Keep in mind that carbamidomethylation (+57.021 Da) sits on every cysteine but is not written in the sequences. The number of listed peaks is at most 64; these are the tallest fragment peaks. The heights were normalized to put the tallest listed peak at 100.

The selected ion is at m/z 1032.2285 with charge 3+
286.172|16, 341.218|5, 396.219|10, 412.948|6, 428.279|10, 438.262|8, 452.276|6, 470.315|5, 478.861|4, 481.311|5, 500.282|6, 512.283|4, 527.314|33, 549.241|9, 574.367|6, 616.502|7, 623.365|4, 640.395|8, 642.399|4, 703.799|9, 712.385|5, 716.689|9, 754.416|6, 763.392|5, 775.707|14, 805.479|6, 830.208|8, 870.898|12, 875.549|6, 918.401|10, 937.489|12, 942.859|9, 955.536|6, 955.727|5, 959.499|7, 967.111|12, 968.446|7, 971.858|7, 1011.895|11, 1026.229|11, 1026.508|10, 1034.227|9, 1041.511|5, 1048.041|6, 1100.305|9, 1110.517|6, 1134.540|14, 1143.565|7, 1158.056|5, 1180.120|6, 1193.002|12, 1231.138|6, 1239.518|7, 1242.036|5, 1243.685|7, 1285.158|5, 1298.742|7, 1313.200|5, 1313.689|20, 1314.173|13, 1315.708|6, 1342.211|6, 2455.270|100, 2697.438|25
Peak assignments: 286.172 [b3] | 341.218 [y3] | 500.282 [y9^2] | 527.314 [b6] | 640.395 [b7] | 1026.229 [precursor-H2O^3] | 1313.200 [y23^2] | 2455.270 [y21]
Proposed peptide: AITIAGIPQSIIECVKQICVVMLESPPK, probability 60%
Observed mass: 3093.664 Da

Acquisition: Derived from Mus musculus. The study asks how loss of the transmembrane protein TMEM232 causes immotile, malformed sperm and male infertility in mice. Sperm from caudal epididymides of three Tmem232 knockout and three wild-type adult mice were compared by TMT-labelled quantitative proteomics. Sample details: material: sperm from caudal epididymis; time: 8 weeks old; multiplexed genotypes: Tmem232 knockout and wild type. Protease for the digest: trypsin. Source instrument: timsTOF Pro. Peaks come from MaxQuant's processed lists, in which most multiply charged fragments are given as 1+.